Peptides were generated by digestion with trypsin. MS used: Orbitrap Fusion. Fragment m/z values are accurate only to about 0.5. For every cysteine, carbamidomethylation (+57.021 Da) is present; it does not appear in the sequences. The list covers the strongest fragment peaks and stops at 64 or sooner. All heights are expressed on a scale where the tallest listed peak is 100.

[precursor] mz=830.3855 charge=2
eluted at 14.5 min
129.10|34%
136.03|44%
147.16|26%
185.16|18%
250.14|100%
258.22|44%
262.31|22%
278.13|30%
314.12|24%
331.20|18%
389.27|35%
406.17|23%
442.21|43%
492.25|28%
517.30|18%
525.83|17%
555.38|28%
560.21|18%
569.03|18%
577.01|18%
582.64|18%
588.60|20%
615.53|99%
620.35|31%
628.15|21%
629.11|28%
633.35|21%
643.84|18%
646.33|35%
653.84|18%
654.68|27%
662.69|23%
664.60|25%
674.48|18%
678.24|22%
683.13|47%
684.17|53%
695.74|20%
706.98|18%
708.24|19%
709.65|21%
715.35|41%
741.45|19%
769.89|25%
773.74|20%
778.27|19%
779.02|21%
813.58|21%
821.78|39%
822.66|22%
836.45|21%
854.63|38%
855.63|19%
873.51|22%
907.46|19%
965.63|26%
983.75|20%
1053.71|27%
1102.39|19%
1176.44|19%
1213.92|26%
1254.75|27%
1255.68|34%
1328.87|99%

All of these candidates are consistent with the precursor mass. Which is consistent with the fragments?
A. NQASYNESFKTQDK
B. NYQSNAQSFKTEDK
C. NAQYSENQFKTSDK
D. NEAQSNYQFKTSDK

B, peptide NYQSNAQSFKTEDK. Matched b and y ions: 6 for A, 12 for B, 4 for C and 4 for D.

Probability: 0.99
Fragment annotation: a2+ 250.14 | imm. Y 136.03 | precursor-H2O++ 821.78 | y7+ 854.63 | b3-NH3+ 389.27 | y1-H2O+ 129.10 | y5+ 620.35 | b2+ 278.13 | y4+ 492.25 | y11+ 1254.75 | y9+ 1053.71 | y8-NH3+ 965.63 | y1+ 147.16 | b3+ 406.17 | y2+ 262.31 | b6+ 678.24 | y11++ 628.15 | y7-H2O+ 836.45 | y13++ 773.74 | y7+ iso1 855.63